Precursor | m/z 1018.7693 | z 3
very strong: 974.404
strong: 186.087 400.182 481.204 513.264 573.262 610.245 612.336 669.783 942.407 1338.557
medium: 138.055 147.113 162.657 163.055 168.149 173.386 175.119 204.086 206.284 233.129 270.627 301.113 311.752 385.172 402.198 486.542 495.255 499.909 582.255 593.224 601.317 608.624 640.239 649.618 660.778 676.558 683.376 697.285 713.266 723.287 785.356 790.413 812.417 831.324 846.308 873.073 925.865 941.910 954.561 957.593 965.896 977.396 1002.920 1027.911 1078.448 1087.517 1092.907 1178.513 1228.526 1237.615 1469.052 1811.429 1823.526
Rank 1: NADVLVAESTPPGNDEPYTEQM(+31.99)GNC(+57.02)GEK [35%]; something else [65%]
Fragment assignments: 147.113 [y1+]; 593.224 [y10++]; 723.287 [y12++]; 1027.911 [y18++]; 1078.448 [y19++]; 186.087 [b2+]; 301.113 [b3+]; 400.182 [b4+]; 513.264 [b5+]; 612.336 [b6+]; 683.376 [b7+]; 812.417 [b8+]; 495.255 [b5-H2O+]; 481.204 [int PPGND]; 610.245 [int PPGNDE]

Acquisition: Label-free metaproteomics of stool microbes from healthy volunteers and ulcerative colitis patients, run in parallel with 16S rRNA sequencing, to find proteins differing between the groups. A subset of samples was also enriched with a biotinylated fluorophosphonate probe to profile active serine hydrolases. Sample details: organism: human gut microbiota; material: fecal microbes (stool). The peptides result from digestion with trypsin. MS2 spectra: HCD, acquired on Orbitrap Fusion.